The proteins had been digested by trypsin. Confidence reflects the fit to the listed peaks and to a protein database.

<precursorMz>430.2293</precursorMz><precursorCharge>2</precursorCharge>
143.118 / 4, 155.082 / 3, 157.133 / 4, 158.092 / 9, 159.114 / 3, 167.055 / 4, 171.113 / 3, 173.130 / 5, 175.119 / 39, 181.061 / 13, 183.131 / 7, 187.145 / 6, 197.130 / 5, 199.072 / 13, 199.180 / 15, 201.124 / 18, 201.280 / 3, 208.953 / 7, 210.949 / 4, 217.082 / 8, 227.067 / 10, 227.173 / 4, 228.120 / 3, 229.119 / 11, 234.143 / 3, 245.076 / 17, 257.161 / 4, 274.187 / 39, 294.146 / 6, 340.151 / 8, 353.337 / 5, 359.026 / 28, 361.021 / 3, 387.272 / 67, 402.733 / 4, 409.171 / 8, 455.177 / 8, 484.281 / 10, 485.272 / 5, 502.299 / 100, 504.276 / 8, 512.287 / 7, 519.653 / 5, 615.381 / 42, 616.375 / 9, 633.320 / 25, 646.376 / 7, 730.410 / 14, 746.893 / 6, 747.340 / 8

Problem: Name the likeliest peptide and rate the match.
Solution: EDLDIVR (confidence 0.99)

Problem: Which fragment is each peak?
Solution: 175.12 is y1+, 274.19 is y2+, 387.27 is y3+, 502.30 is y4+, 615.38 is y5+, 730.41 is y6+, 245.08 is b2+, 158.09 is y1-NH3+, 257.16 is y2-NH3+, 485.27 is y4-NH3+, 227.07 is b2-H2O+, 340.15 is b3-H2O+, 455.18 is b4-H2O+, 217.08 is a2+, 201.12 is int. DL-CO, 229.12 is int. DL

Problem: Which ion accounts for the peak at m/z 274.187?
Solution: m/z 274.187 is labelled y2+, which refers to the last 2 residues (VR), charge 1+.

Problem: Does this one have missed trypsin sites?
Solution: No, none.